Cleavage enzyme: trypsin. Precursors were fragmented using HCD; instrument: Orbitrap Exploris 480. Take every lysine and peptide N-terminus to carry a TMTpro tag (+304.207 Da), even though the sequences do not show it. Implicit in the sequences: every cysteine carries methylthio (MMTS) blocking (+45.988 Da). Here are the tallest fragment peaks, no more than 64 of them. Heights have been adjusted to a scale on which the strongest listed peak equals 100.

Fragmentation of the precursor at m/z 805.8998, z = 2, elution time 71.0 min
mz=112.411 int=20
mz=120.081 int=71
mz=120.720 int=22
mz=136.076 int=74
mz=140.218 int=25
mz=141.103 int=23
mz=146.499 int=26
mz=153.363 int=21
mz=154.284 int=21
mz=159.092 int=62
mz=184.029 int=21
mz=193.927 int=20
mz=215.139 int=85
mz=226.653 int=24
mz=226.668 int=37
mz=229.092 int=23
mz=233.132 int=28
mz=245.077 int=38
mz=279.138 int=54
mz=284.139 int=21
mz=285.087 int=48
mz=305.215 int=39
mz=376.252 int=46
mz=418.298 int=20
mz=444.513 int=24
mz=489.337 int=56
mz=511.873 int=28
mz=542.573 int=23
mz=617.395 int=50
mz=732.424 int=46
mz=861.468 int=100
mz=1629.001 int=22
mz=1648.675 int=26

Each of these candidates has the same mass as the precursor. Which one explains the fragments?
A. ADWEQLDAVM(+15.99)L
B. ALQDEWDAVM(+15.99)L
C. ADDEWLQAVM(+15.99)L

B

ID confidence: 99%
Annotated peaks: 279.138 y2, 376.252 b1, 489.337 b2, 617.395 b3, 732.424 b4, 861.468 b5, 215.139 y2-CH4SO, 159.092 immonium W, 305.215 cleaved tag